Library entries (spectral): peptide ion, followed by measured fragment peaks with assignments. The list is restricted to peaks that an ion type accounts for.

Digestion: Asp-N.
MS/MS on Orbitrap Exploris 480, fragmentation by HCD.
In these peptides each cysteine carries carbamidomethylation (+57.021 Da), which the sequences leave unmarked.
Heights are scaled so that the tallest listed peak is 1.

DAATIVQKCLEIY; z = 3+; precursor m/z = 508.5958
133.043 : 0.058 C(cam) immonium
136.076 : 0.801 Y immonium
159.077 : 0.349 a2
182.081 : 1.000 y1
187.072 : 0.495 b2
187.145 : 0.057 int TI-CO
197.129 : 0.044 int TI-H2O
215.139 : 0.092 int TI
228.134 : 0.070 int VQ
257.162 : 0.046 int QK
258.109 : 0.190 b3
274.123 : 0.049 int CL
295.166 : 0.098 y2
341.146 : 0.296 b4-H2O
359.156 : 0.195 b4
403.164 : 0.087 int CLE
454.230 : 0.186 b5-H2O
472.240 : 0.092 b5
516.260 : 0.046 int VQKC
531.259 : 0.091 int KCLE
553.301 : 0.042 b6-H2O
571.310 : 0.042 b6
987.495 : 0.129 b9
1100.587 : 0.042 b10
1229.624 : 0.048 b11
Conf.: 0.99

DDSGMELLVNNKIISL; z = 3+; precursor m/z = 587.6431
132.102 : 0.629 y1
201.123 : 0.174 y2-H2O
203.066 : 0.255 a2
219.134 : 1.000 y2
229.094 : 0.149 int NN
231.061 : 0.321 b2
243.146 : 0.146 int NK
261.091 : 0.099 int ME
357.105 : 0.114 b4-H2O
357.188 : 0.174 int NNK
375.118 : 0.082 b4
405.145 : 0.110 int SGME
470.273 : 0.232 int NNKI
488.146 : 0.078 b5-H2O
506.156 : 0.155 b5
617.187 : 0.111 b6-H2O
635.197 : 0.312 b6
730.271 : 0.141 b7-H2O
748.284 : 0.282 b7
801.487 : 0.156 y7
861.365 : 0.077 b8
900.549 : 0.117 y8
960.436 : 0.081 b9
1429.699 : 0.105 b13
Conf.: 0.99

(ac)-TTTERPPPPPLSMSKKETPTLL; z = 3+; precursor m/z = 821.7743
201.124 : 0.176 int LS
245.187 : 0.143 y2
316.156 : 0.208 b5++
355.678 : 0.106 b6-H2O++
364.682 : 0.830 b6++
404.206 : 0.138 b7-H2O++
413.209 : 1.000 b7++
413.241 : 0.071 int TPTL
461.735 : 0.315 b8++
510.261 : 0.071 b9++
631.305 : 0.828 b5
728.363 : 0.104 b6
825.412 : 0.084 b7
922.460 : 0.082 b8
1011.024 : 0.079 b18++
1011.532 : 0.130 b18++ M+1
1016.597 : 0.115 y9
1234.674 : 0.144 y11
1316.693 : 0.071 b12
1347.764 : 0.080 y12
1444.813 : 0.167 y13
1541.868 : 0.094 y14
Conf.: 0.99

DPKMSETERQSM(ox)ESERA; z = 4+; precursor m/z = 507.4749
185.092 : 0.179 a2
246.156 : 0.205 y2
375.199 : 0.329 y3
462.231 : 1.000 y4
555.254 : 0.229 y9++
559.255 : 0.145 b5
573.265 : 0.600 y5-H2O
587.779 : 0.562 y10-CH4SO++
591.273 : 0.898 y5
619.776 : 0.303 y10++
636.291 : 0.144 b11-H2O++
638.300 : 0.406 y11-CH4SO++
645.296 : 0.159 b11++
661.295 : 0.228 y11-H2O++
670.298 : 0.366 y11++
Conf.: 0.99